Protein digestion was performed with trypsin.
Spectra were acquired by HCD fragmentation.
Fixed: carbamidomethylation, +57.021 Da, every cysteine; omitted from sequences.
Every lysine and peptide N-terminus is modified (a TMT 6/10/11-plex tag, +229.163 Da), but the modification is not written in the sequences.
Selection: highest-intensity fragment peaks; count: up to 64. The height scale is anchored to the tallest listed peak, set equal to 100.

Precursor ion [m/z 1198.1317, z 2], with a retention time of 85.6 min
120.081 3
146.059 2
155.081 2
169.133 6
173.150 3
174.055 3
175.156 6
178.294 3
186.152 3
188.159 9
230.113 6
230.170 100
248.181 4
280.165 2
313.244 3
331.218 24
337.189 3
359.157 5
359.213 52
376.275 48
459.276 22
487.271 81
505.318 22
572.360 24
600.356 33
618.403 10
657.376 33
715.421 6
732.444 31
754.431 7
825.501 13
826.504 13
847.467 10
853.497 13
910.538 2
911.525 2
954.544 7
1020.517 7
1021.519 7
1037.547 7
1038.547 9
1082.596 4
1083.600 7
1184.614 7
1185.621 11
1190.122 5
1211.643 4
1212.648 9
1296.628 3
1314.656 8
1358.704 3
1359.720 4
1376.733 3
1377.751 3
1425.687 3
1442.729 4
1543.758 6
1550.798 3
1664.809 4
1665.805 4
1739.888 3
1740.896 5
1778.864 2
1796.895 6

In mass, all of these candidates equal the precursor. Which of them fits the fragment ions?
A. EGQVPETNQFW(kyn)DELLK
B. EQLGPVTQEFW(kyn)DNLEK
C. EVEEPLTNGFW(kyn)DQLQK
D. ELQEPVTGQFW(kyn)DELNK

B fits best. Ion types: b and y; matched: 2 for A, 17 for B, 3 for C and 10 for D.

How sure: good
Peak labels: 376.275 y1 +K; 505.318 y2 +E; 618.403 y3 +L; 732.444 y4 +N; 847.467 y5 +D; 1037.547 y6 +W(kyn); 1184.614 y7 +F; 359.213 b1 +E; 487.271 b2 +Q; 600.356 b3 +L; 657.376 b4 +G; 754.431 b5 +P; 853.497 b6 +V; 954.544 b7 +T; 1082.596 b8 +Q; 1211.643 b9 +E; 1358.704 b10 +F; 715.421 y4-NH3; 1020.517 y6-NH3; 1296.628 y8-NH3; 1778.864 y13-NH3; 331.218 a1; 459.276 a2; 572.360 a3; 825.501 a6; 155.081 int(GP); 230.113 int(TQ); 359.157 int(TQE); 120.081 F immonium; 230.170 whole tag; 826.504 a6 13C; 1021.519 y6-NH3 13C